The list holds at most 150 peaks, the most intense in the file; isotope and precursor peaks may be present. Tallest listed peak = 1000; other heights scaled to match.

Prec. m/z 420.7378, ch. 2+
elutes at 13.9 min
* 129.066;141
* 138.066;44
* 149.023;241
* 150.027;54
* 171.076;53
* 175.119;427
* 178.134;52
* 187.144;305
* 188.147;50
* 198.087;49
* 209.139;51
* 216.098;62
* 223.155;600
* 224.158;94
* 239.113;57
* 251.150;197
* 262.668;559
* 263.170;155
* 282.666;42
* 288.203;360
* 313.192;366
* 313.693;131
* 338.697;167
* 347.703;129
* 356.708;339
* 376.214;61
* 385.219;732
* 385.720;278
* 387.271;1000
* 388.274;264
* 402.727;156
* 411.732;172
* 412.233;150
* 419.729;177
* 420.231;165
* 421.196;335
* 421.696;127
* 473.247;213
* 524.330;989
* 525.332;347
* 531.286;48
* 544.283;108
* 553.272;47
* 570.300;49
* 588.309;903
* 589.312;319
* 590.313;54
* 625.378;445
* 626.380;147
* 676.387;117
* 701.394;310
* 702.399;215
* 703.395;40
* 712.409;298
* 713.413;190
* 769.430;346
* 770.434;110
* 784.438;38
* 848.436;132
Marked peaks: 129.07 = b2; 175.12 = y1; 198.09 = b3-H2O; 216.10 = b3; 239.11 = internal TH; 262.67 = y4^2; 263.17 = y4^2 isotope; 288.20 = y2; 313.19 = y5^2; 313.69 = y5^2 isotope; 347.70 = y6-H2O^2; 356.71 = y6^2; 376.21 = y7-H2O^2; 385.22 = y7^2; 385.72 = y7^2 isotope; 387.27 = y3; 388.27 = y3 isotope; 411.73 = prec-H2O^2; 412.23 = prec-H2O^2 isotope; 524.33 = y4; 525.33 = y4 isotope; 553.27 = b6; 625.38 = y5; 626.38 = y5 isotope; 712.41 = y6; 713.41 = y6 isotope; 769.43 = y7; 770.43 = y7 isotope
Candidates, best first:
1. AGSTHVLR: 99%
Theoretical neutral mass: 839.4613 Da
Error: -0.4 ppm
Backbone bonds with an ion: 7 of 7
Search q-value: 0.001
Source protein: Ribosomal protein L3 (SS50377_14282, V6LM36)
Residues: 51-58
Taxon: Spironucleus salmonicida
Observed mass: 839.461 Da
Order not fixed by the main ion series: none

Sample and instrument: The biological material was derived from Spironucleus salmonicida. The sample was digested using trypsin. Data were collected on Orbitrap Fusion Lumos.